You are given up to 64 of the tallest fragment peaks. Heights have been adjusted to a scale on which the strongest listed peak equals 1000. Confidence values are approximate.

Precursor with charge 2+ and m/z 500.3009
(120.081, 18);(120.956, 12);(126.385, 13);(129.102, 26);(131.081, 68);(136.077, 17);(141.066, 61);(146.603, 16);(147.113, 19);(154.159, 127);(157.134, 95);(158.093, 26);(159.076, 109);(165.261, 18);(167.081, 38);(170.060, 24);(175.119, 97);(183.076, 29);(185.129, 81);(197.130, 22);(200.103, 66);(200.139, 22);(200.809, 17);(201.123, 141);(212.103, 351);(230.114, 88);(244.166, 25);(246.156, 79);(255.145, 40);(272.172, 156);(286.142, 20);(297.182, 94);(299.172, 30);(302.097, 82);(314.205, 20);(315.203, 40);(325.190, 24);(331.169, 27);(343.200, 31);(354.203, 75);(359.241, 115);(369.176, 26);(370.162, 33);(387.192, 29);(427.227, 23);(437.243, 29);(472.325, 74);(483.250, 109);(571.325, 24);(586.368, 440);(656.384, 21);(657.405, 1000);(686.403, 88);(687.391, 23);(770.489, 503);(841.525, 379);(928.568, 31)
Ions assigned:
131.08: a2
141.07: b2-H2O
157.13: int AL-CO
158.09: y1-NH3
159.08: b2
175.12: y1
185.13: int AL
212.10: b3-H2O
230.11: b3
246.16: y2
299.17: int LAN
315.20: a4
325.19: b4-H2O
343.20: b4
359.24: y3
472.33: y4
586.37: y5
657.41: y6
770.49: y7
841.53: y8
928.57: y9
Putative peptide: ASALANLLAR
Reliability: high
Modified residues: none
Formula: C43H78N14O13
Theoretical neutral mass: 998.5873 Da
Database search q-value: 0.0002
Protein match: Protein asunder (LOC113492016, A0A7E5V9Y0)
Residues: 239-248
Species: Trichoplusia ni

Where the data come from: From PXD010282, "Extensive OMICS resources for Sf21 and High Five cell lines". Species listed for the study: Spodoptera frugiperda and Trichoplusia ni. Sample conditions: strain: High Five; material: cells; extract: tryptic peptides, high pH reversed-phase prefractionated; method: MaxQuant Andromeda peak list, HCD FTMS. Enzyme used for proteolysis: trypsin. Multiply charged fragments may be listed at their singly charged m/z, since the data were charge-deconvoluted.